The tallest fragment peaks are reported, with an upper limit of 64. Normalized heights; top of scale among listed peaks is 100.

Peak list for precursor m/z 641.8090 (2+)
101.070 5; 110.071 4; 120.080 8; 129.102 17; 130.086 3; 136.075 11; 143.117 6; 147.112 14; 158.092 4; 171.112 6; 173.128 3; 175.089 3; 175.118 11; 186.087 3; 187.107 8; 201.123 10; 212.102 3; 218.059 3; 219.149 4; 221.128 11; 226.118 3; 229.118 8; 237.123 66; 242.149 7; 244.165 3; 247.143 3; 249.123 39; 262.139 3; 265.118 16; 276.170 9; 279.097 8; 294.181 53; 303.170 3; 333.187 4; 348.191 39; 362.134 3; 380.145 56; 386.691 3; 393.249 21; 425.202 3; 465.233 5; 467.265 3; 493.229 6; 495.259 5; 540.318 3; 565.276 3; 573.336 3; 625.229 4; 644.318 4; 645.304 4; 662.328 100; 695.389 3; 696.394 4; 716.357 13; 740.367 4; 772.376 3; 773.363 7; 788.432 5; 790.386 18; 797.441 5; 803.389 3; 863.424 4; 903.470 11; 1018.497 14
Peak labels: 175.118: y1, 276.170: y2, 333.187: y3, 565.276: y5, 662.328: y6, 790.386: y7, 903.470: y8, 1018.497: y9, 265.118: b2, 380.145: b3, 493.229: b4, 158.092: y1-NH3, 644.318: y6-H2O, 645.304: y6-NH3, 772.376: y7-H2O, 773.363: y7-NH3, 386.691: y7-H2O++, 362.134: b3-H2O, 237.123: a2, 465.233: a4, 201.123: internal DL-CO, 226.118: internal QP, 229.118: internal DL, 242.149: internal LQ, 279.097: internal YD, 101.070: imm(Q), 136.075: imm(Y)
Interpretation: TYDLQPTMGTR
ID confidence: confident
Modifications: none; Elemental formula: C54H87N15O19S; Calculated monoisotopic mass: 1281.6023 Da; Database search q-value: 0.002; Residues the ladder does not order: T1-Y2, T7-M8

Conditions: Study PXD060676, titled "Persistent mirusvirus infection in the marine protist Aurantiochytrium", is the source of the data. The study asks whether two mirusvirus-like genomic elements in the marine protist Aurantiochytrium limacinum, an episome (AurliV-1) and a chromosomal integrant (AurliV-2), are expressed and produce virions. Proteomes of cells grown in standard medium and under starvation were compared by label-free DDA and DIA LC-MS/MS to detect and quantify viral proteins. Experimental condition: organism: Aurantiochytrium limacinum; strain: ATCC MYA-1381. Cleaved with trypsin. Mass spectrometer Orbitrap Fusion Lumos, fragmentation HCD.